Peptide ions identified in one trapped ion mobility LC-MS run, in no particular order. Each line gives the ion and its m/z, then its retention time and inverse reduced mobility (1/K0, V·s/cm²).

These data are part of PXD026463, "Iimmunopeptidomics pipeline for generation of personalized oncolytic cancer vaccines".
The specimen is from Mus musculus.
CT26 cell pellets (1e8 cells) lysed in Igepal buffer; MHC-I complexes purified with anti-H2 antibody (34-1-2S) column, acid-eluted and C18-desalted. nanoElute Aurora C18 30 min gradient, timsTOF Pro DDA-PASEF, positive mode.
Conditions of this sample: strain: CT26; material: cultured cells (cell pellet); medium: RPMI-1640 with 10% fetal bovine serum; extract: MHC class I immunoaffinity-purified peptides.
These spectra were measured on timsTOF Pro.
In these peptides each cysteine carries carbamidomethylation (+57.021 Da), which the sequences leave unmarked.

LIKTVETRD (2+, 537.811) RT 14.9 min; 1/K0 = 0.915
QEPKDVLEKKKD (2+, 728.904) RT 9.6 min; 1/K0 = 1.020
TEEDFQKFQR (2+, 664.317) RT 12.1 min; 1/K0 = 0.974
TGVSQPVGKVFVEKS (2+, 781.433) RT 14.5 min; 1/K0 = 1.087
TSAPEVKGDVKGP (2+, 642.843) RT 10.2 min; 1/K0 = 0.979
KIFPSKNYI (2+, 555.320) RT 14.9 min; 1/K0 = 0.906
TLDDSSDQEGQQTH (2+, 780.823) RT 9.6 min; 1/K0 = 1.021
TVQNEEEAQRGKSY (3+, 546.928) RT 9.0 min; 1/K0 = 0.859
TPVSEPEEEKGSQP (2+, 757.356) RT 10.8 min; 1/K0 = 1.015
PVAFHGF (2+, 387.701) RT 20.9 min; 1/K0 = 0.739
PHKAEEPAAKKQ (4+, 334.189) RT 9.0 min; 1/K0 = 0.711
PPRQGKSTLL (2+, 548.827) RT 12.3 min; 1/K0 = 0.921
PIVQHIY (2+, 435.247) RT 17.7 min; 1/K0 = 0.797
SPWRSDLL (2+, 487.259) RT 20.3 min; 1/K0 = 0.834
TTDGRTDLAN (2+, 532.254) RT 8.2 min; 1/K0 = 0.862
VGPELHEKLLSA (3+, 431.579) RT 16.7 min; 1/K0 = 0.766
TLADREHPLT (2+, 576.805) RT 10.8 min; 1/K0 = 0.939
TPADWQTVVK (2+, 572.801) RT 17.2 min; 1/K0 = 0.908
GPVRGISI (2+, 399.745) RT 15.9 min; 1/K0 = 0.777
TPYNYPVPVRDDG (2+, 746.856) RT 17.6 min; 1/K0 = 1.013
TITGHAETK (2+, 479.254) RT 11.2 min; 1/K0 = 0.874
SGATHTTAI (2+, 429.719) RT 2.6 min; 1/K0 = 0.791
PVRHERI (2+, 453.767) RT 2.7 min; 1/K0 = 0.831
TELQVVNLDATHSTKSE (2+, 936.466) RT 16.9 min; 1/K0 = 1.211
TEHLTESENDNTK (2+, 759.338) RT 3.2 min; 1/K0 = 1.022
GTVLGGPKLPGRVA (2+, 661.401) RT 15.8 min; 1/K0 = 1.039
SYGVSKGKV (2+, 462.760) RT 2.8 min; 1/K0 = 0.814
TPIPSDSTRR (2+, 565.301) RT 9.6 min; 1/K0 = 0.877
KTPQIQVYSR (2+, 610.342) RT 13.2 min; 1/K0 = 0.950
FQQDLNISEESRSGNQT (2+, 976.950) RT 15.6 min; 1/K0 = 1.149
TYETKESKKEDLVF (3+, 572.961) RT 13.2 min; 1/K0 = 0.877
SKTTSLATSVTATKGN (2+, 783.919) RT 10.5 min; 1/K0 = 1.080
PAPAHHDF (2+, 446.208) RT 8.3 min; 1/K0 = 0.810
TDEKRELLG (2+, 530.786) RT 10.5 min; 1/K0 = 0.916
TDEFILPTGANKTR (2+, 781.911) RT 16.7 min; 1/K0 = 1.091
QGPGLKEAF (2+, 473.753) RT 15.1 min; 1/K0 = 0.835
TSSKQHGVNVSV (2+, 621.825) RT 9.7 min; 1/K0 = 0.958
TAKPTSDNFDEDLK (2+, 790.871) RT 12.9 min; 1/K0 = 1.086
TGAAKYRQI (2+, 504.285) RT 3.5 min; 1/K0 = 0.883
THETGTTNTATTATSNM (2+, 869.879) RT 10.7 min; 1/K0 = 1.119
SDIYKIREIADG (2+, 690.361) RT 17.5 min; 1/K0 = 1.026
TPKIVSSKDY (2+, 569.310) RT 10.4 min; 1/K0 = 0.918
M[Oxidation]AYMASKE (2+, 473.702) RT 4.3 min; 1/K0 = 0.814
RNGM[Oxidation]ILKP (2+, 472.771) RT 4.2 min; 1/K0 = 0.828
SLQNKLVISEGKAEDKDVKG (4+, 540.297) RT 12.0 min; 1/K0 = 0.828
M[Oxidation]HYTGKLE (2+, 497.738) RT 1.9 min; 1/K0 = 0.835
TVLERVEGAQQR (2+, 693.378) RT 12.0 min; 1/K0 = 1.031
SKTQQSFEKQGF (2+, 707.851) RT 10.5 min; 1/K0 = 1.034
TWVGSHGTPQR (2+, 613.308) RT 9.7 min; 1/K0 = 0.965
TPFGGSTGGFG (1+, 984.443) RT 19.8 min; 1/K0 = 1.158
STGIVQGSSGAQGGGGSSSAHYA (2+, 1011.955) RT 12.0 min; 1/K0 = 1.182
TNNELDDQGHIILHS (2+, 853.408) RT 16.3 min; 1/K0 = 1.112
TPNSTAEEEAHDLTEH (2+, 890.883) RT 13.9 min; 1/K0 = 1.182
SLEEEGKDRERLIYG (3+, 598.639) RT 14.3 min; 1/K0 = 0.875
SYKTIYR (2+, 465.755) RT 8.6 min; 1/K0 = 0.844
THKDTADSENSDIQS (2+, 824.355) RT 3.2 min; 1/K0 = 1.062
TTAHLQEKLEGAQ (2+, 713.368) RT 11.0 min; 1/K0 = 1.029
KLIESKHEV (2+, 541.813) RT 2.6 min; 1/K0 = 0.907
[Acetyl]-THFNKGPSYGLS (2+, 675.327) RT 15.9 min; 1/K0 = 1.019
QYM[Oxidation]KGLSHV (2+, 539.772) RT 8.2 min; 1/K0 = 0.900
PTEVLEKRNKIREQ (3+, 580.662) RT 11.5 min; 1/K0 = 0.884
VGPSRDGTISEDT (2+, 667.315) RT 11.9 min; 1/K0 = 0.948
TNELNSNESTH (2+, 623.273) RT 3.8 min; 1/K0 = 0.920
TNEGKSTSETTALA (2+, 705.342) RT 10.2 min; 1/K0 = 1.007
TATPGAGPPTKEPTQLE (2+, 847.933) RT 14.5 min; 1/K0 = 1.097